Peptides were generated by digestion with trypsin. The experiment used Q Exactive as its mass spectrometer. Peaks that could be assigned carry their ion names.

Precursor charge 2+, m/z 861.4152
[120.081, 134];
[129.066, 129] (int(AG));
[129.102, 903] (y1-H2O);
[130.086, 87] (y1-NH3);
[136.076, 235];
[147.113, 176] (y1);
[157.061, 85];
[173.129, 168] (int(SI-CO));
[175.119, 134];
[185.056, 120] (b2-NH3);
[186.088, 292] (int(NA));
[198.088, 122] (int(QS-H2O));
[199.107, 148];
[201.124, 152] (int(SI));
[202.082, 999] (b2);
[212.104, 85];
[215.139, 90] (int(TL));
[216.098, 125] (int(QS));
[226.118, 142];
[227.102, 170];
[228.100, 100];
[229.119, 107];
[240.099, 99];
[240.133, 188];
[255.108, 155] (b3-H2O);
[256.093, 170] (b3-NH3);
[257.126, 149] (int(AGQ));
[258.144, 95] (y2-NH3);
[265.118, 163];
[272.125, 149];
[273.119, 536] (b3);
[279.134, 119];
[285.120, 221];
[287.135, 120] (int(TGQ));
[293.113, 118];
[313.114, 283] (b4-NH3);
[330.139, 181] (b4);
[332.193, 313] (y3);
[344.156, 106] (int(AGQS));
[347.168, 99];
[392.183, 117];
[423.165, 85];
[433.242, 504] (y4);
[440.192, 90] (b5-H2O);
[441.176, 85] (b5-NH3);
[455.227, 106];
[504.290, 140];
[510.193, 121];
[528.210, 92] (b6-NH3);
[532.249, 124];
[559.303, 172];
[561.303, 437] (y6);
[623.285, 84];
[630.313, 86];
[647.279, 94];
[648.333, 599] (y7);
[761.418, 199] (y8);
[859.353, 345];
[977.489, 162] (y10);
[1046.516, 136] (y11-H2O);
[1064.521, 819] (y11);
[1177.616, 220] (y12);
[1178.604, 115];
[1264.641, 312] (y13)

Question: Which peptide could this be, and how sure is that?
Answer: {"SNAGQSISDTLSGATGQK": 0.99}

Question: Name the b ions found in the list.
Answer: b2, b3 and b4.

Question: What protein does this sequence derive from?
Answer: Chaperone/heat shock protein-like protein Hsp12 (AA0117_g7995, A0A177DZ48, Alternaria alternata), residues 83 to 100.

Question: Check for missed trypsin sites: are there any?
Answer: Zero.